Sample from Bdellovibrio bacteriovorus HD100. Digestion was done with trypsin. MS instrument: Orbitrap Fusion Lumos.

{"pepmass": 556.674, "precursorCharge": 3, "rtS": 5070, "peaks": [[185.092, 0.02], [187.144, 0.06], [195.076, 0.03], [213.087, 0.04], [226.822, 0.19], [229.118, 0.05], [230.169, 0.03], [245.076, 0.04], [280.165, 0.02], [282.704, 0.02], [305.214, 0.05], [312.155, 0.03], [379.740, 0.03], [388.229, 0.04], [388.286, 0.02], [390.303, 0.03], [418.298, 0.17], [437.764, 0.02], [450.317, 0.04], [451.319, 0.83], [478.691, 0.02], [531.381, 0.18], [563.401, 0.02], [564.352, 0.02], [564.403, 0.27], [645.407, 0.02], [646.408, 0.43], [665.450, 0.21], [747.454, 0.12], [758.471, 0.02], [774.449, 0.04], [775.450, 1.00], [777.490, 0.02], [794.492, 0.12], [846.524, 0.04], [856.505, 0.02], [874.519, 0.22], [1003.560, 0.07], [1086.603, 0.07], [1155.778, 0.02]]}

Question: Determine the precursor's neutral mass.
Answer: 1667.000 Da, i.e. (m/z − 1.00728) × 3.

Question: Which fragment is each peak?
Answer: {"y1 +K[TMTpro]": 451.32, "y2 +L": 564.40, "y2 2+": 282.70, "y3 +T": 665.45, "y4 +E": 794.49, "b1 +[TMTpro]-L": 418.30, "b2 +L": 531.38, "b3 +D": 646.41, "b4 +E": 775.45, "b5 +V": 874.52, "b6 +E": 1003.56, "b5-H2O": 856.51, "b7-H2O": 1086.60, "a1": 390.30, "a4": 747.45, "a5": 846.52, "int LD": 229.12, "int DE": 245.08, "intact tag": 305.21}

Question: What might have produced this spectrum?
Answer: [TMTpro]-LLDEVETLK[TMTpro] (very high, 99%)

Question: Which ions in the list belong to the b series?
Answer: b1, b2, b3, b4, b5 and b6.

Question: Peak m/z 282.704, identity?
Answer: Peak at m/z 282.704, assigned y2 2+: the last 2 residues (LK), charge 2+.

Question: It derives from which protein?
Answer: Chromosome partition protein Smc (smc, Q6MNS9), residues 890 to 898.